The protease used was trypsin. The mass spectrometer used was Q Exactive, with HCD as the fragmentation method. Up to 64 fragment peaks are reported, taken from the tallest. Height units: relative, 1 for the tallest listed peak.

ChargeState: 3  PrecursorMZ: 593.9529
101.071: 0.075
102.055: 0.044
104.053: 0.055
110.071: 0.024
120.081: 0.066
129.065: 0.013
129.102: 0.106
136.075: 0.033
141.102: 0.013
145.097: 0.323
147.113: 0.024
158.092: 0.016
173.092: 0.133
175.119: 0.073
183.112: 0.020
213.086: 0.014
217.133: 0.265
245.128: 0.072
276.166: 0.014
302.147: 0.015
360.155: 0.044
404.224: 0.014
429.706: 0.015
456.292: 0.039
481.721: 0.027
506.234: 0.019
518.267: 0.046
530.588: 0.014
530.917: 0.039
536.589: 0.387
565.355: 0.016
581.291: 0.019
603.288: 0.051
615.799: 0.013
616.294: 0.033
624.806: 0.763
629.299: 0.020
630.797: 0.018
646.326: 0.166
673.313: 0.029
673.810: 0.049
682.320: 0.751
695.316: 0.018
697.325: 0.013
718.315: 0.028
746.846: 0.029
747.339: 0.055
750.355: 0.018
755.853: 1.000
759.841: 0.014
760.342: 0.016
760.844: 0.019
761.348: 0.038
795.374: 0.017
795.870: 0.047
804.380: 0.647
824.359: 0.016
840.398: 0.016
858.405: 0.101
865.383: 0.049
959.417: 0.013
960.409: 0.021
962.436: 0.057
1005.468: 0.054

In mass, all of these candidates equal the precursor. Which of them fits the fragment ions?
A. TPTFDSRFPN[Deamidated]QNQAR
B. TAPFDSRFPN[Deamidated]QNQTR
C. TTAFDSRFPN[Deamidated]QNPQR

B, which is TAPFDSRFPN[Deamidated]QNQTR.

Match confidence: 99%
Interpreted peaks: [(175.119, "y1 +R"), (276.166, "y2 +T"), (404.224, "y3 +Q"), (518.267, "y4 +N"), (646.326, "y5 +Q"), (761.348, "y6 +N[Deamidated]"), (858.405, "y7 +P"), (429.706, "y7^2"), (1005.468, "y8 +F"), (581.291, "y9^2 +R"), (624.806, "y10^2 +S"), (682.320, "y11^2 +D"), (755.853, "y12^2 +F"), (804.380, "y13^2 +P"), (536.589, "y13^3"), (173.092, "b2 +TA"), (158.092, "y1-NH3"), (629.299, "y5-NH3"), (840.398, "y7-H2O"), (615.799, "y10-H2O^2"), (616.294, "y10-NH3^2"), (673.313, "y11-H2O^2"), (673.810, "y11-NH3^2"), (746.846, "y12-H2O^2"), (747.339, "y12-NH3^2"), (795.374, "y13-H2O^2"), (795.870, "y13-NH3^2"), (145.097, "a2"), (213.086, "internal PN[Deamidated]"), (217.133, "internal PF-CO"), (245.128, "internal PF"), (360.155, "internal PFD"), (506.234, "internal FDSR"), (603.288, "internal PFDSR"), (750.355, "internal PFDSRF"), (101.071, "immonium Q"), (120.081, "immonium F")]